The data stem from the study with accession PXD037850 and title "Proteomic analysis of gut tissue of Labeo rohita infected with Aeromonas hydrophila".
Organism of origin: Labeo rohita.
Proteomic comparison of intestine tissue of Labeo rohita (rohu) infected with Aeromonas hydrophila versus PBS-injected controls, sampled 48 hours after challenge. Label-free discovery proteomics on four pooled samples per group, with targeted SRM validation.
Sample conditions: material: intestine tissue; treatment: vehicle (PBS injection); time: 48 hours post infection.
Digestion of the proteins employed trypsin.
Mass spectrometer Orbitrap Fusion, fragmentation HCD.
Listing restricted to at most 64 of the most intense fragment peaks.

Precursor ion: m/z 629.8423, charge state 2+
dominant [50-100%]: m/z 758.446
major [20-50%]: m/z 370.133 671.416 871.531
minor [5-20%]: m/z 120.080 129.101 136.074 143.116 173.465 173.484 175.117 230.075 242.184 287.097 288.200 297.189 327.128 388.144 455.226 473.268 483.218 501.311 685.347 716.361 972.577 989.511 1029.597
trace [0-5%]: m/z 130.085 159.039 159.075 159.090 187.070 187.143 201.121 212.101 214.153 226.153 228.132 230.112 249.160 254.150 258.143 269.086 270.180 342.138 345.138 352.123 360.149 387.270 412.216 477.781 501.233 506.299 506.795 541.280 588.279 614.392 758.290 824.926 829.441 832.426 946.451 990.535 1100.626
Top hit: [+43.0058]-DAGTISGLNVLR
Match probability: 0.85
Mass error: +1.9 ppm; Backbone bonds with an ion: 11 of 11; Observed mass: 1257.670 Da; Order not fixed by the main ion series: none
Fragment assignments:
- b_1, 159.039
- int GT, 159.075
- y_1, 175.117
- int IS, 201.121
- int AGT-H2O, 212.101
- int LN, 228.132
- b_2, 230.075
- int AGT, 230.112
- int ISG, 258.143
- b_3-H2O, 269.086
- b_3, 287.097
- y_2, 288.200
- a_4, 360.149
- b_4-H2O, 370.133
- y_3, 387.270
- b_4, 388.144
- b_5-H2O, 483.218
- y_4, 501.311
- y_10-H2O++, 506.299
- y_10-NH3++, 506.795
- y_5, 614.392
- y_6, 671.416
- y_7, 758.446
- y_8, 871.531
- y_9, 972.577
- y_10, 1029.597
- y_11, 1100.626